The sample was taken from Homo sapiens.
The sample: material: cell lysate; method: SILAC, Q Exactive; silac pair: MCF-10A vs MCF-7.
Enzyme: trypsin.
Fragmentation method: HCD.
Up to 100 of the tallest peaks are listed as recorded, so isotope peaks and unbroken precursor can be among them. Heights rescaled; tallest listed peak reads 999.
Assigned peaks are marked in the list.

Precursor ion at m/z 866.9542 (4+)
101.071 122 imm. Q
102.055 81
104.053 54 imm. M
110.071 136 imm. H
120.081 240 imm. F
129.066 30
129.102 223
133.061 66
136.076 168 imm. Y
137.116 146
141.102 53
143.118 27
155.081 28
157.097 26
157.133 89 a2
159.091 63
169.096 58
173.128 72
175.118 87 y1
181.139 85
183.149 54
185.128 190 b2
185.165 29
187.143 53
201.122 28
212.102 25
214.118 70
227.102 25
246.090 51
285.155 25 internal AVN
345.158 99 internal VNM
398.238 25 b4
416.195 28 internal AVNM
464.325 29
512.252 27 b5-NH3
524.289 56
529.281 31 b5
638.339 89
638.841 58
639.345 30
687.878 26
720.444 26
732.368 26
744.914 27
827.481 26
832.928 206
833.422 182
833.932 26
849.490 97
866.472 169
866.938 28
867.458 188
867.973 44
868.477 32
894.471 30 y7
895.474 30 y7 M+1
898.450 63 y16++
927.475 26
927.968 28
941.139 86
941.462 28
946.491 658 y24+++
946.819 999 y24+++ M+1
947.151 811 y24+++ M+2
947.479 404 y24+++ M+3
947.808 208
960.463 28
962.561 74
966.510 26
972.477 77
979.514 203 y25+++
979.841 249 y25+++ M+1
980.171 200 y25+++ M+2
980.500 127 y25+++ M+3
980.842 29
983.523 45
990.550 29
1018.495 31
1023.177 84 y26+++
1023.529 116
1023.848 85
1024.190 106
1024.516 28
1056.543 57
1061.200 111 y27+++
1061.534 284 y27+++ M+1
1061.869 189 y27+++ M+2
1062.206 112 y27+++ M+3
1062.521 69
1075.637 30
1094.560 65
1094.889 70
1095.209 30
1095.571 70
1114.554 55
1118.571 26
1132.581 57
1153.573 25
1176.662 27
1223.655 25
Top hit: LAVNMVPFPRLHFFM[+15.9949]PGFAPLTARGSQQYR
Match probability: 0.90
Elemental formula: C161H242N44O38S2; Calculated mass: 3463.7798 Da; Precursor error: +2.3 ppm; Intensity explained: 58%; Backbone bonds with an ion: 8 of 29; From protein: Tubulin beta-3 chain (TUBB3, Q13509); Observed mass: 3463.788 Da; Residues whose order the peaks leave open: L1-A2, P7-F14, M15-A23, R24-Y29